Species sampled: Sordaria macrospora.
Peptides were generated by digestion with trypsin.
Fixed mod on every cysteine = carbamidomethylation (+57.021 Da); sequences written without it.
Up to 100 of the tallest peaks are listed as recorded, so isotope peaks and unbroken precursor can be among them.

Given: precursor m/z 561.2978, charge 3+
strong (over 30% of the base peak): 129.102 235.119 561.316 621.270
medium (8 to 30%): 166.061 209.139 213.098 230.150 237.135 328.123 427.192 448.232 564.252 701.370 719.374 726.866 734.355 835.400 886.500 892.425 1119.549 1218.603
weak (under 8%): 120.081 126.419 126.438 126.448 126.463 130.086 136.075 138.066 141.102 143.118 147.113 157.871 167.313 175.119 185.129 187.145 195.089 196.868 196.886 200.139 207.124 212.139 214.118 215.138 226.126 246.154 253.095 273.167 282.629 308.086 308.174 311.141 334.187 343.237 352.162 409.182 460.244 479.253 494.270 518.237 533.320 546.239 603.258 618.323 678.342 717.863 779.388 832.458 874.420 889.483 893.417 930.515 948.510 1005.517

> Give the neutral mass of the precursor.
It is 1680.872 Da, since (m/z − 1.00728) × 3 gives that value.

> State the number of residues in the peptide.
The peptide has 16 residues.

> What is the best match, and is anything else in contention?
TKPHVNIGTIGHVDHG
ID confidence: 0.98

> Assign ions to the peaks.
internal TI-CO (187.145) | y2-H2O (195.089) | internal PH-CO (207.124) | internal HV-CO (209.139) | b2-H2O (212.139) | y2 (213.098) | internal VN (214.118) | internal TI (215.138) | b2 (230.150) | internal PH (235.119) | internal HV (237.135) | b5-H2O++ (273.167) | y5++ (282.629) | y6++ (311.141) | y3 (328.123) | internal PHV (334.187) | internal HVD (352.162) | y4-H2O (409.182) | y4 (427.192) | internal PHVN (448.232) | y5-H2O (546.239) | internal PHVNI (561.316) | y5 (564.252) | y6-H2O (603.258) | y6 (621.270) | y13++ (678.342) | y14-H2O++ (717.863) | y14++ (726.866) | y7 (734.355) | y8 (835.400) | y9-H2O (874.420) | y9 (892.425) | b9-H2O (930.515) | b9 (948.510) | y10 (1005.517) | y11 (1119.549) | y12 (1218.603)

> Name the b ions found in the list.
b2 and b9.